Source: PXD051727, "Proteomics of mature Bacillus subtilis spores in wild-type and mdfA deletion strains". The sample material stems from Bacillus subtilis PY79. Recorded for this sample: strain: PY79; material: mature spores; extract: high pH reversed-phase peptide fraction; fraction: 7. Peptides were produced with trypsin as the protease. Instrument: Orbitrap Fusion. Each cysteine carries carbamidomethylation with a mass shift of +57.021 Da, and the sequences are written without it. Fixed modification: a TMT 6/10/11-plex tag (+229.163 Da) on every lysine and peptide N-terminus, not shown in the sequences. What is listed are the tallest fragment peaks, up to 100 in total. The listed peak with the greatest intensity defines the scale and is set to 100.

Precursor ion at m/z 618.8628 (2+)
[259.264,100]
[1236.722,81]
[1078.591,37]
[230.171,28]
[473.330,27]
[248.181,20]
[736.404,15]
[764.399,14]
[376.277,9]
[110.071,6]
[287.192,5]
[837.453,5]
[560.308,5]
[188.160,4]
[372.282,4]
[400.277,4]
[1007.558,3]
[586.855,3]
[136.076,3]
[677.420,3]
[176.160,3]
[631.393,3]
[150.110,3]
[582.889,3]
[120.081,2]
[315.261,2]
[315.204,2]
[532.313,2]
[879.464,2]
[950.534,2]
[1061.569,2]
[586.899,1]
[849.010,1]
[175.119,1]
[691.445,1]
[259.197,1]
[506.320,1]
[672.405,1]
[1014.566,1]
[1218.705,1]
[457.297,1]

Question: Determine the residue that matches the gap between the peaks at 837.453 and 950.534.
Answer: The distance between the peaks is 113.081, which fits the residue mass of leucine or isoleucine (L/I), 113.084.

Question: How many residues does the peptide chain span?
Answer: Length: 7 residues.

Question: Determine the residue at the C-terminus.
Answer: Lysine [K].

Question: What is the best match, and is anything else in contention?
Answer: GLCGFPK
Match probability: 99%

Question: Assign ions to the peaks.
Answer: 1236.722 -> parent; 230.171 -> intact tag; 473.330 -> y2; 736.404 -> a5; 764.399 -> b5; 376.277 -> y1; 287.192 -> b1; 837.453 -> y5; 560.308 -> b3; 372.282 -> a2; 400.277 -> b2; 677.420 -> y4; 120.081 -> imm. F; 532.313 -> a3; 950.534 -> y6; 259.197 -> a1